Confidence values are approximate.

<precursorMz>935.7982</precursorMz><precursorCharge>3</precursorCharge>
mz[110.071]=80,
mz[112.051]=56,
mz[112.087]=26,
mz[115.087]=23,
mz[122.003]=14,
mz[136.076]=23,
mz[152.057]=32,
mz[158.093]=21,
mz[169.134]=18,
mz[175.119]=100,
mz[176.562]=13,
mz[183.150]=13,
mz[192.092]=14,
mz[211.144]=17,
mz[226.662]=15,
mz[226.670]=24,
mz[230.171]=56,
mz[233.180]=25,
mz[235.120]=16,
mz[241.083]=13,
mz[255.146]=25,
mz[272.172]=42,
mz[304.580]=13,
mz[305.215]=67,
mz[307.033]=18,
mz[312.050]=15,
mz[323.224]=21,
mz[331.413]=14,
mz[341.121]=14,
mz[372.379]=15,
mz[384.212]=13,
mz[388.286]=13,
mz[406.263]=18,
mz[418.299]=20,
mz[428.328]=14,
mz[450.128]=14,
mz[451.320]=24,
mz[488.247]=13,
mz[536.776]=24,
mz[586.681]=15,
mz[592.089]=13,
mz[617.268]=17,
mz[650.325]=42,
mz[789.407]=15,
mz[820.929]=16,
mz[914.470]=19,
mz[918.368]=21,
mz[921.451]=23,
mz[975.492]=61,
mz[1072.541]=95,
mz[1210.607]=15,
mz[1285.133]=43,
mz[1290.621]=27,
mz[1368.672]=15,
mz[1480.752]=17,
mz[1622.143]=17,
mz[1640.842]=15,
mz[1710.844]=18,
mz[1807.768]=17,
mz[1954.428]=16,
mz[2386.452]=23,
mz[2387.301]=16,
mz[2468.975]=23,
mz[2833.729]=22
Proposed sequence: [+304.2071]-LM[+15.9949]ENMRNDIASHPPVEGSYAPR via the M+1 peak (45%); alternatively [+304.2071]-LMENM[+15.9949]RNDIASHPPVEGSYAPR via the M+1 peak (35%)
These differ only in where the modification sits.
Species: Homo sapiens
Annotated peaks under the best match:
110.071	Imm-H
112.087	Imm-R-NH3
136.076	Imm-Y
158.093	y1-NH3+
175.119	y1+
255.146	y2-NH3+
272.172	y2+
305.215	tag ion
418.299	b1+
488.247	y9++
536.776	y10++
650.325	y6+
921.451	b5-H2O+
975.492	y9+
1072.541	y10+
1480.752	y14+

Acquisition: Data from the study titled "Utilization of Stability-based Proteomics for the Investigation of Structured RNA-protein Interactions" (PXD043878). Taxonomy: Homo sapiens. The sample: strain: LNCaP; material: nuclear lysate. The proteins had been digested by trypsin. Mass spectrometer Orbitrap Exploris 480, fragmentation HCD.